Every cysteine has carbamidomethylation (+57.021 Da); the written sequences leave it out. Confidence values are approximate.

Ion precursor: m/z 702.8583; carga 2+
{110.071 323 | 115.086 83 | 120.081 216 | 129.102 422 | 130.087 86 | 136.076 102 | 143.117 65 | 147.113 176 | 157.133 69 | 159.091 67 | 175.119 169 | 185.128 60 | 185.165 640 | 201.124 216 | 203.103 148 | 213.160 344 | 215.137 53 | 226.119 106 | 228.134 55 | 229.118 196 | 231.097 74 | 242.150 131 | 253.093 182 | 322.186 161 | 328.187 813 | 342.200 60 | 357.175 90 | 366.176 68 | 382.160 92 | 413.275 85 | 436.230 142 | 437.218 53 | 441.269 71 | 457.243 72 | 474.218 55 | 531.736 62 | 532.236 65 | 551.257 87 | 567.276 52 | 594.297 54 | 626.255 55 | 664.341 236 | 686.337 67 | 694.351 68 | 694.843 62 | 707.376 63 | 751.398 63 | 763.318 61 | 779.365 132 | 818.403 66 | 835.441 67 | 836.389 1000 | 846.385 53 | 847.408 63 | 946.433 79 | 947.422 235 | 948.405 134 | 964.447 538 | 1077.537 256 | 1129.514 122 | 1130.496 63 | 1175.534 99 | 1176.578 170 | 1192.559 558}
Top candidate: VLDLQGDLDNFR
Confidence in the match: very strong
Runners-up: none found
Intensity explained: 64%
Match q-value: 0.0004
Protein match: Rho GDP-dissociation inhibitor 1 (ARHGDIA, A0A2U9CRB7)
Protein's organism: Scophthalmus maximus
Termini: one end was not made by the enzyme
Peak labels: [(120.081, "imm F"), (175.119, "y(1)"), (185.165, "a(2)"), (201.124, "int(LD-CO)"), (213.160, "b(2)"), (229.118, "int(LD)"), (242.150, "int(LQ)"), (322.186, "y(2)"), (328.187, "b(3)"), (342.200, "int(LDL)"), (357.175, "int(DLQ)"), (413.275, "a(4)"), (436.230, "y(3)"), (441.269, "b(4)"), (474.218, "y(8)-NH3²⁺"), (551.257, "y(4)"), (664.341, "y(5)"), (694.351, "precursor-NH3²⁺"), (779.365, "y(6)"), (836.389, "y(7)"), (946.433, "y(8)-H2O"), (947.422, "y(8)-NH3"), (964.447, "y(8)"), (1077.537, "y(9)"), (1175.534, "y(10)-NH3"), (1192.559, "y(10)")]

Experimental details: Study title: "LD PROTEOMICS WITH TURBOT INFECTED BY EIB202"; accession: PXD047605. Organism of origin: Scophthalmus maximus. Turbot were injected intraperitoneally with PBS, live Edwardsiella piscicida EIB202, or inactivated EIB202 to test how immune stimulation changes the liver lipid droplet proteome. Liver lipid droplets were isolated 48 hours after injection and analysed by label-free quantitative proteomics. Recorded for this sample: material: liver lipid droplets; time: 48 hours post-injection; treatment: PBS injection (control). Proteolysis was carried out with trypsin. The spectra come from Q Exactive HF, and fragmentation was by HCD.